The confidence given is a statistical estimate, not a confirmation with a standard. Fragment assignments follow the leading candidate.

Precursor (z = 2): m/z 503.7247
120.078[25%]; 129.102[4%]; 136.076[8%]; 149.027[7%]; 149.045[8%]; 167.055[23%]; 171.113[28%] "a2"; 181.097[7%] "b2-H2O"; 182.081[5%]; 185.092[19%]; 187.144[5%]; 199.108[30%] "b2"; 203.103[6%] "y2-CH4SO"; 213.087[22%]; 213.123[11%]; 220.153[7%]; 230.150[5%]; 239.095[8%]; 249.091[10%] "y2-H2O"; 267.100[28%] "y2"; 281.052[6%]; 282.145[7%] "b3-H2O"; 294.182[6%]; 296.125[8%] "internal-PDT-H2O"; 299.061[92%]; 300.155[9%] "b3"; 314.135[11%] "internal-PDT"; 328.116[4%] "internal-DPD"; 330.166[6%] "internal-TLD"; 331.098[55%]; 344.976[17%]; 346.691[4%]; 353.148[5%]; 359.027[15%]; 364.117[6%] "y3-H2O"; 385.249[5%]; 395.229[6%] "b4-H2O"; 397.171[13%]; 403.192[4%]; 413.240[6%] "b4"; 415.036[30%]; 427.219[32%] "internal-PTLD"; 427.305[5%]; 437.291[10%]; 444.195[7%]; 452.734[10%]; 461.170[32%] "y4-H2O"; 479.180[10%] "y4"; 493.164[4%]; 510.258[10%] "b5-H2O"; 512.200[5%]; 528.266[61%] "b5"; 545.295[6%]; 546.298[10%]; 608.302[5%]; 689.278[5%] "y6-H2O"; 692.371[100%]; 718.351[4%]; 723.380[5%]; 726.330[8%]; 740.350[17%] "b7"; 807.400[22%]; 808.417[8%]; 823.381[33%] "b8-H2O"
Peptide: TPTLDPDTM[Oxidation] (prob. 0.98)
Modified residues: oxidation on M9
Monoisotopic mass: 1005.4325 Da
Share of listed intensity explained: 38%
Cleavages seen: 5 of 8
Source protein: Tripartite motif-containing protein 14 (TRIM14, Q14142)
Neutral mass: 1005.435 Da
Order not shown by the fragments: T1-P2, P6-D7, T8-M9

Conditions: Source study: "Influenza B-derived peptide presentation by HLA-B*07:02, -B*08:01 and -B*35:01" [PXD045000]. Derived from Homo sapiens. The study identifies influenza B virus peptides presented by HLA-B*07:02, -B*08:01 and -B*35:01, using C1R B-lymphoblastoid cells transfected with each allele, infected with influenza B or left uninfected, and profiling HLA class I immunopeptidomes. This deposit holds the uninfected C1R.B*07:02 and C1R.B*35:01 samples, each split into 9 peptide fraction pools. The sample: strain: C1R.B*35:01; material: B-lymphoblastoid cells; genotype: transfected with HLA-B*35:01; treatment: uninfected; extract: HLA class I peptides immunopurified with W6/32 antibody; fraction: pool 4. No digest: the peptides were measured without adding a protease. MS/MS acquired on Q Exactive.